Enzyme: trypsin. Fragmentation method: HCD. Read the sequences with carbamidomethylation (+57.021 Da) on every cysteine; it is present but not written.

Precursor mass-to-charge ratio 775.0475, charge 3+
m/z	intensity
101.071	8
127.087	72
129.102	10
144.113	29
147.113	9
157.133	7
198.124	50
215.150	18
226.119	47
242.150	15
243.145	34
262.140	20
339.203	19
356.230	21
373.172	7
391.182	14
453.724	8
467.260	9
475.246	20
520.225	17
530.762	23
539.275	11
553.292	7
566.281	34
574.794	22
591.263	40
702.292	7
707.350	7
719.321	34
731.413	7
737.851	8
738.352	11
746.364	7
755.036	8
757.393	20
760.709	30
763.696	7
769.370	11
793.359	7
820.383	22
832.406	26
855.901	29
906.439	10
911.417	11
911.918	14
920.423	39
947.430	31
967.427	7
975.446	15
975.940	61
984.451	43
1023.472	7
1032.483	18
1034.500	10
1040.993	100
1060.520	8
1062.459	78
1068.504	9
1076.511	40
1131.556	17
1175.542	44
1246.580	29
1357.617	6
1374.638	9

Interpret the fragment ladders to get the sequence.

Precursor m/z 775.0475 at 3+ works out to 2322.121 Da neutral mass.

The y series goes from the C-terminus, and its starting value is water plus a proton (19.018):
y1 147.113: +128.095 = K
y2 262.140: +115.027 = D
y3 391.182: +129.042 = E
y4 520.225: +129.043 = E
y5 591.263: +71.038 = A
y6 719.321: +128.058 = Q
y7 832.406: +113.085 = L/I
y8 947.430: +115.024 = D
y9 1062.459: +115.029 = D
y10 1175.542: +113.083 = L/I
y11 1246.580: +71.038 = A
y12 1374.638: +128.058 = Q
What remains between the final y ion and the whole peptide (MH+)? 948.49 = an unresolved gap

Starting from a proton (1.007), the b series reads from the N-terminus:
b2 243.145: +242.138 = a gap that could be E + L/I, or K + N
b3 356.230: +113.085 = L/I

b 356.230 plus y 1374.638 differs from the neutral mass plus two protons by 593.27 = an unresolved gap

Reading, N- to C-terminus: [gap 242.138]L[gap 593.27]QALDDLQAEEDK (unresolved stretches are given as masses). Each L may be isoleucine.

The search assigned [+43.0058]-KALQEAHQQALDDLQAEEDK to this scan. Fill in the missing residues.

[+43.0058]-KA weighs 242.138, for the gap of 242.138.
QEAHQ weighs 593.256, for the gap of 593.27.
The whole peptide comes to 2322.109 Da, against 2322.121 measured.

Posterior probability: 99%
Annotation:
101.071	Imm-Q
129.102	y1-H2O
144.113	a1
147.113	y1
215.150	a2
226.119	b2-NH3
242.150	int. LQ
243.145	b2
262.140	y2
339.203	b3-NH3
356.230	b3
373.172	y3-H2O
391.182	y3
467.260	b4-NH3
475.246	b8++
520.225	y4
530.762	b9-NH3++
539.275	b9++
566.281	b10-NH3++
574.794	b10++
591.263	y5
702.292	y6-NH3
719.321	y6
737.851	b13-NH3++
738.352	b13-NH3++ 13C
746.364	b13++
769.370	precursor-NH3+++
820.383	y14++
832.406	y7
855.901	y15++
911.417	y16-H2O++
911.918	y16-H2O++ 13C
920.423	y16++
947.430	y8
975.446	y17-H2O++
975.940	y17-NH3++
984.451	y17++
1032.483	y18-NH3++
1040.993	y18++
1060.520	b9-NH3
1062.459	y9
1076.511	y19++
1131.556	b10-NH3
1175.542	y10
1246.580	y11
1357.617	y12-NH3
1374.638	y12